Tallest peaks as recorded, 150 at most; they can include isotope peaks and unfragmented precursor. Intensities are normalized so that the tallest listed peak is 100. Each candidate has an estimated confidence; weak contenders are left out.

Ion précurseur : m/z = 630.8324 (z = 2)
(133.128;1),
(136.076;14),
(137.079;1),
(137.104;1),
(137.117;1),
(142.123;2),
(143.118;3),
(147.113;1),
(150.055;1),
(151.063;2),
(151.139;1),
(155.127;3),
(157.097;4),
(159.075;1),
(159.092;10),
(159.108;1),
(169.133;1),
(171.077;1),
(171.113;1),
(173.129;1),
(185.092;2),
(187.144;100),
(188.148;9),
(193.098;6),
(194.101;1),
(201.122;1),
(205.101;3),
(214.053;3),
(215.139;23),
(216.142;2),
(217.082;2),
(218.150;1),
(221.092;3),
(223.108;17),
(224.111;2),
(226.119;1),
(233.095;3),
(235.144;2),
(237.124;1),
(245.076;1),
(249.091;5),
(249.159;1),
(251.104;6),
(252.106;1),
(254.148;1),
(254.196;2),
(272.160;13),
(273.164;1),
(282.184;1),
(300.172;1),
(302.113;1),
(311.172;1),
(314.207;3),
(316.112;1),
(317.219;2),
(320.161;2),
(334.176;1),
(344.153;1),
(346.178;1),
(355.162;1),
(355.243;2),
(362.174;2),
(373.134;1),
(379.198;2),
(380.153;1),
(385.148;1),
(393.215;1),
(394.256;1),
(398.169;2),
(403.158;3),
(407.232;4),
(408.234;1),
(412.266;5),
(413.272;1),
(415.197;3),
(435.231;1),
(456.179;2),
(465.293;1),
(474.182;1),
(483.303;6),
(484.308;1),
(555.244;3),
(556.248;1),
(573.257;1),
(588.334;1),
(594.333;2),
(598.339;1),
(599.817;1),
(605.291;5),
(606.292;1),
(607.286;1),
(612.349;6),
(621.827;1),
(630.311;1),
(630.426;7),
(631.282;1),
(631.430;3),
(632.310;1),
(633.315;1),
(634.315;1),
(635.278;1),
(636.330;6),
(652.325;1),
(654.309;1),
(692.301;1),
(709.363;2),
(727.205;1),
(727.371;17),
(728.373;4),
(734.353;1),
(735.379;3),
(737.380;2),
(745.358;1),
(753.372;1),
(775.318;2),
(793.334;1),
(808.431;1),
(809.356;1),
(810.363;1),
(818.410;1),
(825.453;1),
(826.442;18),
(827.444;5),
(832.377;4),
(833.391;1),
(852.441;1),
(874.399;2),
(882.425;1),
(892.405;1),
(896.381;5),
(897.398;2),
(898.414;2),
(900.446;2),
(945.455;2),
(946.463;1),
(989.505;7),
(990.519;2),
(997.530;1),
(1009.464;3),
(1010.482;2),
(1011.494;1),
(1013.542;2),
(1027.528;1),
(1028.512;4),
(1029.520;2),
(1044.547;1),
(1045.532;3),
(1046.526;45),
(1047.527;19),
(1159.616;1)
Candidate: TLGYVDEAGTVK[+8.0142]
Confidence: 0.99
Mods: a heavy SILAC label on K12
Theoretical neutral mass: 1259.6489 Da
Error: +1.1 ppm
Intensity explained: 63%
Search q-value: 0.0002
Source protein: Superkiller complex protein 2 (SKIC2, Q15477)
Species: Homo sapiens
Measured neutral mass: 1259.650 Da
Residues whose order the peaks leave open: none
Annotation: 155.127 is y1, 254.196 is y2, 355.243 is y3, 412.266 is y4, 483.303 is y5, 612.349 is y6, 727.371 is y7, 826.442 is y8, 989.505 is y9, 1046.526 is y10, 1159.616 is y11, 215.139 is b2, 272.160 is b3, 137.117 is y1-18, 394.256 is y4-18, 465.293 is y5-18, 594.333 is y6-18, 709.363 is y7-18, 808.431 is y8-18, 1028.512 is y10-18, 254.148 is b3-18, 187.144 is a2, 621.827 is precursor-18(2+), 143.118 is LG-28 internal, 159.075 is GT internal, 171.113 is LG internal, 173.129 is TV-28 internal, 193.098 is GY-28 internal, 201.122 is TV internal, 217.082 is DE-28 internal, 221.092 is GY internal, 245.076 is DE internal, 316.112 is DEA internal, 320.161 is GYV internal, 334.176 is LGY internal, 373.134 is DEAG internal, 136.076 is imm Y, 137.079 is imm Y 13C, 188.148 is a2 13C, 194.101 is GY-28 internal 13C, 216.142 is b2 13C, 273.164 is b3 13C, 413.272 is y4 13C, 484.308 is y5 13C, 728.373 is y7 13C, 827.444 is y8 13C, 1029.520 is y10-18 13C, 1047.527 is y10 13C

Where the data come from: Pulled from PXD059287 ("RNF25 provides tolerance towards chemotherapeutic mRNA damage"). The sample analysed here came from Homo sapiens. SILAC HAP1 lysates (RIPA, 500 mM NaCl, sonication) pooled 1:1:1, acetone precipitated, trypsin digested; diGly antibody or TiO2 enrichment, SCX fractionation, StageTips; nanoLC C18 55 cm, DDA top15 HCD on Orbitrap. Experimental condition: strain: HAP1; material: cells; dose: 5 µM; time: 4 hours; extract: diGly (ubiquitin remnant) peptide enrichment. Protease used: trypsin. The spectra come from Q Exactive Plus, and fragmentation was by HCD.